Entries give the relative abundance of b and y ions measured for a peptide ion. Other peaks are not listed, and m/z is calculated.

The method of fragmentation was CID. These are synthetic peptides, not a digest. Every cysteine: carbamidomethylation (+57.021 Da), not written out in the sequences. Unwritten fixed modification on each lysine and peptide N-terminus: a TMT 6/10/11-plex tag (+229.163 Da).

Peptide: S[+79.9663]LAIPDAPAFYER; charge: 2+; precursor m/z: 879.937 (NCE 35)
397.1686 50 b1
467.2249 10 y3
484.7273 20 y8²⁺
581.2897 140 b3
614.2933 50 y4
694.3738 659 b4
782.3832 80 y6
791.4266 10 b5
853.4203 739 y7
906.4535 230 b6
968.4472 20 y8
977.4906 40 b7
1065.5000 999 y9
1178.5841 110 y10
1249.6212 80 y11
1362.7052 70 y12
1584.7549 20 b12

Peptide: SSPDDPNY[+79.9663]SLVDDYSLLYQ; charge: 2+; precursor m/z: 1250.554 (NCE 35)
404.2343 45 b2
423.2238 76 y3
536.3079 45 y4
616.3140 76 b4
623.3399 91 y5
731.3409 348 b5
786.4033 30 y6
901.4302 15 y7
942.4366 76 b7
1016.4571 393 y8
1115.5255 106 y9
1185.4663 651 b8
1272.4983 61 b9
1315.6416 121 y11
1385.5824 242 b10
1484.6508 999 b11
1599.6777 136 b12
1672.7142 15 y13
1714.7047 45 b13
1769.7670 76 y14
1877.7679 182 b14
1964.8000 30 b15

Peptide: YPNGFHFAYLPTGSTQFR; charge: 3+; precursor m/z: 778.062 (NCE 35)
393.2336 20 b1
447.2274 20 y8²⁺
450.2459 10 y3
473.2426 280 b6²⁺
490.2863 10 b2
546.7769 270 b7²⁺
551.2936 10 y4
582.2954 639 b8²⁺
604.3292 10 b3
638.3256 20 y5
661.3507 30 b4
663.8271 999 b9²⁺
695.3471 40 y6
720.3691 490 b10²⁺
762.8834 50 y13²⁺
768.8955 30 b11²⁺
796.3948 30 y7
808.4191 150 b5
819.4193 10 b12²⁺
836.4175 10 y14²⁺
893.4476 859 y8
945.4780 40 b6
970.4761 20 y17²⁺
1006.5316 130 y9
1079.5334 60 b17²⁺
1169.5950 110 y10
1240.6321 80 y11
1326.6469 10 b9
1387.7004 30 y12

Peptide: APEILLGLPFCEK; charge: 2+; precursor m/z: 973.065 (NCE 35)
301.2073 60 b1
376.2757 240 y1
505.3183 30 y2
527.3027 170 b3
640.3867 170 b4
665.3490 60 y3
753.4708 260 b5
812.4174 20 y4
822.9653 40 y12²⁺
866.5549 280 b6
909.4702 999 y5
923.5764 300 b7
1022.5542 110 y6
1036.6604 370 b8
1079.5757 539 y7
1192.6598 240 y8
1280.7816 20 b10
1305.7438 170 y9
1418.8279 70 y10
1440.8123 10 b11
1569.8549 100 b12
1644.9232 280 y12

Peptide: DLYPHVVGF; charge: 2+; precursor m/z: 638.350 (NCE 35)
322.1761 10 y3
345.1971 20 b1
421.2445 20 y4
428.2318 999 b5²⁺
458.2812 20 b2
477.7660 829 b6²⁺
527.3002 569 b7²⁺
555.8109 280 b8²⁺
621.3445 240 b3
655.3562 50 y6
718.3973 50 b4
855.4562 90 b5
954.5247 40 b6

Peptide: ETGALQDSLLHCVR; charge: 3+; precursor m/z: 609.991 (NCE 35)
175.1190 30 y1
274.1874 60 y2
286.1421 240 y4²⁺
342.6841 110 y5²⁺
359.2128 70 b1
399.2262 60 y6²⁺
434.2180 470 y3
442.7422 380 y7²⁺
460.2605 40 b2
500.2556 110 y8²⁺
517.2819 110 b3
564.2849 190 y9²⁺
571.2769 999 y4
588.3190 789 b4
620.8270 30 y10²⁺
656.3455 20 y11²⁺
684.3610 669 y5
697.8775 210 b11²⁺
701.4031 529 b5
735.3801 20 y13²⁺
777.8928 140 b12²⁺
797.4451 130 y6
827.4270 230 b13²⁺
829.4617 180 b6
884.4771 130 y7
944.4886 200 b7
999.5040 140 y8
1031.5206 70 b8
1127.5626 50 y9
1144.6047 80 b9
1257.6888 80 b10

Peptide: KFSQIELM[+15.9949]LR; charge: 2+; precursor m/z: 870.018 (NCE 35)
288.2030 51 y2
435.2384 25 y3
503.2735 13 y8²⁺
531.8392 139 b5²⁺
548.3225 379 y4
587.4281 480 b1
596.3605 291 b6²⁺
652.9026 493 b7²⁺
677.3651 63 y5
726.4203 493 b8²⁺
734.4965 202 b2
782.9623 291 b9²⁺
790.4492 139 y6
821.5286 228 b3
918.5077 51 y7
949.5871 152 b4
1005.5397 139 y8
1062.6711 164 b5
1152.6082 253 y9
1191.7137 999 b6
1304.7979 215 b7
1451.8333 63 b8
1564.9174 215 b9

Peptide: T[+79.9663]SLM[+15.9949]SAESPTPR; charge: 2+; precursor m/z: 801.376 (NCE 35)
272.1717 90 y2
373.2194 10 y3
411.1842 260 b1
470.2722 180 y4
496.2293 20 y9²⁺
498.2162 50 b2
557.3042 999 y5
596.2874 20 y11²⁺
611.3003 80 b3
686.3468 100 y6
757.3839 140 y7
758.3357 160 b4
844.4159 210 y8
845.3677 60 b5
916.4048 20 b6
991.4513 120 y9
1045.4474 440 b7
1104.5354 90 y10
1132.4795 30 b8
1191.5674 500 y11
1229.5322 10 b9
1330.5800 80 b10
1427.6327 30 b11

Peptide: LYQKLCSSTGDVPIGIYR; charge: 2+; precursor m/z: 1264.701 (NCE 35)
506.3176 20 b2
508.2878 20 y4
545.7982 10 y10²⁺
634.3762 10 b3
718.4246 210 y6
817.4930 999 y7
856.4581 80 b11²⁺
905.9923 60 b12²⁺
932.5200 20 y8
948.0165 30 y15²⁺
954.5187 20 b13²⁺
989.5414 40 y9
991.6341 60 b4
1011.0607 30 b14²⁺
1012.0458 30 y16²⁺
1039.5714 50 b15²⁺
1090.5891 30 y10
1093.5775 160 y17²⁺
1096.1135 30 b16²⁺
1104.7181 90 b5
1177.6212 90 y11
1264.6532 10 y12